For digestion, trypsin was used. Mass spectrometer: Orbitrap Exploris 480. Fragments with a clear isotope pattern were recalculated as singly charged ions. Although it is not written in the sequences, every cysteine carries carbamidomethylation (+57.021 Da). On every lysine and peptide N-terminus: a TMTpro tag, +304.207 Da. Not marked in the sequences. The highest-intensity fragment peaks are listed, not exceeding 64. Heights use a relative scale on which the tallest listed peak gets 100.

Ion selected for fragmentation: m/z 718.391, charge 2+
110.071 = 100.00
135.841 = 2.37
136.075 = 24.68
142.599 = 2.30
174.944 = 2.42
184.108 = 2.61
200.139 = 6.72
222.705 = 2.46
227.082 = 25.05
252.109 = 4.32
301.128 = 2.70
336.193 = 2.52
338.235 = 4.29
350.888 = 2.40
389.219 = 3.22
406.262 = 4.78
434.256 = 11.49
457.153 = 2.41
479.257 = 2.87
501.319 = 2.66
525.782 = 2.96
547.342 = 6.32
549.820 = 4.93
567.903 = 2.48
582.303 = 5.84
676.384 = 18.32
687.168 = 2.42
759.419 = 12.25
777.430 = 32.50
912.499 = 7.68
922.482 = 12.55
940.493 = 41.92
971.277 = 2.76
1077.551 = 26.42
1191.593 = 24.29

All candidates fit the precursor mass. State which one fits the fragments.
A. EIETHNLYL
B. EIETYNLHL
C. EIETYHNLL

C
Tally of matched b and y ions: 4 for A, 5 for B and 7 for C.

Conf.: confident
Fragment assignments: immonium H 110.071 | immonium Y 136.075 | int(HN) 252.109 | int(YH) 301.128 | a1 406.262 | b1 434.256 | y4-NH3 479.257 | b2 547.342 | b3 676.384 | b4-H2O 759.419 | b4 777.430 | a5 912.499 | b5-H2O 922.482 | b5 940.493 | b6 1077.551 | b7 1191.593